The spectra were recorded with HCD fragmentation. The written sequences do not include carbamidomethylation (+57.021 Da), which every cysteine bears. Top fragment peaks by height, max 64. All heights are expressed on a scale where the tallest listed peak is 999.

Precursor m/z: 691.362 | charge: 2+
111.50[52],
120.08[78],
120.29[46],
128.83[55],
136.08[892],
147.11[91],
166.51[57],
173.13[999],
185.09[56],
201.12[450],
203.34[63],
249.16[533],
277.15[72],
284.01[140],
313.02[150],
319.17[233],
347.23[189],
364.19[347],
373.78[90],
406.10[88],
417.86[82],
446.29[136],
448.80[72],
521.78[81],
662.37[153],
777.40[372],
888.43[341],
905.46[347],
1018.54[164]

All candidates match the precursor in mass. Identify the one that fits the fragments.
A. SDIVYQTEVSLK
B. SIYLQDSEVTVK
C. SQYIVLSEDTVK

Select B (SIYLQDSEVTVK). The counts of b and y ions that match are 3 for A, 9 for B and 2 for C.

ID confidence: 99%
Peak labels: 136.08 -> imm Y; 147.11 -> y1; 173.13 -> a2; 201.12 -> b2; 249.16 -> internal IY-CO; 277.15 -> internal IY; 347.23 -> y3; 364.19 -> b3; 446.29 -> y4; 662.37 -> y6; 777.40 -> y7; 888.43 -> y8-NH3; 905.46 -> y8; 1018.54 -> y9